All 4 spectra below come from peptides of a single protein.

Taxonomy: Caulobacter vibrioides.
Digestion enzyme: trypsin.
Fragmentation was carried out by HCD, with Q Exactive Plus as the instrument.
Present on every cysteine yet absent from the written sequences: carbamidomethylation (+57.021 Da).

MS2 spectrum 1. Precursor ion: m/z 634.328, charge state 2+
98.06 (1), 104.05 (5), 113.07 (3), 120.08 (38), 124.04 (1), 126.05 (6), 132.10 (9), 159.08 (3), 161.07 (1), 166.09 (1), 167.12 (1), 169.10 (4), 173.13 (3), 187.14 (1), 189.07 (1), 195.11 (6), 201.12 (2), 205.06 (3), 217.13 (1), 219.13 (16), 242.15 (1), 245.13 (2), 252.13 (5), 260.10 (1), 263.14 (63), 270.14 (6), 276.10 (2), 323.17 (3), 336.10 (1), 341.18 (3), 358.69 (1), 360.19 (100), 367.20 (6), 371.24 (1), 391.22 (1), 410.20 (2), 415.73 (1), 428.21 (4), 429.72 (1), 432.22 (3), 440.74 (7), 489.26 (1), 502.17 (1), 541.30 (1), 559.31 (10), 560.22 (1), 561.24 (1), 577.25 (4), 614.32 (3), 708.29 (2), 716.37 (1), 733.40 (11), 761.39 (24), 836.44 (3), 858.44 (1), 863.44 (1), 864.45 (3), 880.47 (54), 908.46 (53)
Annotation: 360.19 is y3 | 263.14 is y2 | 880.47 is a7 | 908.46 is b7 | 120.08 is imm(F) | 761.39 is b6 | 733.40 is a6 | 195.11 is int PP | 614.32 is b5 | 245.13 is y2-H2O | 166.09 is y1 | 371.24 is b3 | 187.14 is a2 | 167.12 is int PP-CO
Best candidate: TLRENFFPPF
Reliability: confident
Alternatives: none

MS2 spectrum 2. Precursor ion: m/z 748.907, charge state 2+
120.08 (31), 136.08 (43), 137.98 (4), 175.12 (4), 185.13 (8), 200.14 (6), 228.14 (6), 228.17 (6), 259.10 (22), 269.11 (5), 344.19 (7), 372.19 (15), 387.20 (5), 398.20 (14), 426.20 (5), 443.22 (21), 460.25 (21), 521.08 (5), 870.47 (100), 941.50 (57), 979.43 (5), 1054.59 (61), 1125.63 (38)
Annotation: 870.47 is y8 | 1054.59 is y10 | 941.50 is y9 | 1125.63 is y11 | 259.10 is b3 | 460.25 is y4 | 443.22 is b5 | 372.19 is b4 | 185.13 is int LA | 344.19 is a4 | 228.14 is int NL | 200.14 is int NL-CO | 426.20 is b5-NH3
Best candidate: GSNLALAPVVDVARD
Reliability: confident
Alternatives: none

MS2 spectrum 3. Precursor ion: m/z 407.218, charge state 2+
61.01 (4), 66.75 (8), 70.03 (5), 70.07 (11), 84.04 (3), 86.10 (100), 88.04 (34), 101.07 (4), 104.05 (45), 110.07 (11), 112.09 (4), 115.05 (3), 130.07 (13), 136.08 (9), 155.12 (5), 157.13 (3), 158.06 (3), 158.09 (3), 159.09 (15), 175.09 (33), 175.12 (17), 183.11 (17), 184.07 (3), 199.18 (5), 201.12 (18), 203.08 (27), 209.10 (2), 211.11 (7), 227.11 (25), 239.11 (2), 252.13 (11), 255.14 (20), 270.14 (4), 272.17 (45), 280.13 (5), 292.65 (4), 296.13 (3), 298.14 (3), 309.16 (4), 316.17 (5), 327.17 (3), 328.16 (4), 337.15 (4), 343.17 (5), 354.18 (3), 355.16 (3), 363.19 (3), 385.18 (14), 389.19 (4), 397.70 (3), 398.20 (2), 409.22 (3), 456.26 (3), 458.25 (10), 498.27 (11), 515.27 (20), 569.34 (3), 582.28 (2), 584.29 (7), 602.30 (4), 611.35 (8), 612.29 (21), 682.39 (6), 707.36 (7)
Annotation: 86.10 is imm(L/I) | 104.05 is imm(M) | 175.09 is a2 | 203.08 is b2 | 227.11 is y2 | 385.18 is y4 | 498.27 is y5 | 110.07 is imm(H) | 611.35 is y6 | 682.39 is y7 | 316.17 is b3 | 328.16 is y3 | 409.22 is int LGTH | 296.13 is int GTH | 209.10 is y2-H2O | 239.11 is int TH
Best candidate: MALLGTHA
Reliability: confident
Alternatives: none

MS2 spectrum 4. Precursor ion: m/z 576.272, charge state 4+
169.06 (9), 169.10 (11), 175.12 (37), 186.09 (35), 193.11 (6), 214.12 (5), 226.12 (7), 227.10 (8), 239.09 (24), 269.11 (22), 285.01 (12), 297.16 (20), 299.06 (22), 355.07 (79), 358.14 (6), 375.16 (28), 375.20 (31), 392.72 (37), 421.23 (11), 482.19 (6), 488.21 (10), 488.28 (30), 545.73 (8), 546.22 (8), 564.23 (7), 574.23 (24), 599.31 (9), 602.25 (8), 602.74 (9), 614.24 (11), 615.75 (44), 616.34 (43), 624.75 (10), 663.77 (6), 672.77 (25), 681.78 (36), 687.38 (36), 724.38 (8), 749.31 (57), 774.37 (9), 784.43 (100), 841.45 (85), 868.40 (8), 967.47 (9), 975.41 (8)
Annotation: 784.43 is y7 | 841.45 is y8 | 749.31 is b7 | 615.75 is b12-H2O++ | 616.34 is y5 | 175.12 is y1 | 392.72 is y7++ | 687.38 is y6 | 681.78 is b13++ | 186.09 is int GQ | 375.20 is y3 | 488.28 is y4 | 375.16 is b7++ | 672.77 is b13-H2O++ | 574.23 is b11++ | 269.11 is b2 | 297.16 is int PAQ | 169.10 is int PA | 614.24 is int PEN(+0.98)GTN | 421.23 is y8++ | 488.21 is b9++ | 624.75 is b12++ | 599.31 is y5-NH3 | 546.22 is b5-H2O | 545.73 is b10++ | 227.10 is int PE | 975.41 is b9 | 564.23 is b5 | 226.12 is int QP | 214.12 is int NV
Best candidate: HMTGHGQPEN(+0.98)GTNVGPAQIAER
Reliability: fairly confident
Alternatives: none

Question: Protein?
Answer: beta-glucosidase (CCNA_03149, A0A0H3CBJ4).

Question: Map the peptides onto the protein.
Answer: GSNLALAPVVDVARD (204-218), HMTGHGQPENGTNVGPAQIAER (264-285), TLRENFFPPF (286-295), MALLGTHA (467-474).

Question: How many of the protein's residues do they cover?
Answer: 7%, that is 55 of 806 residues.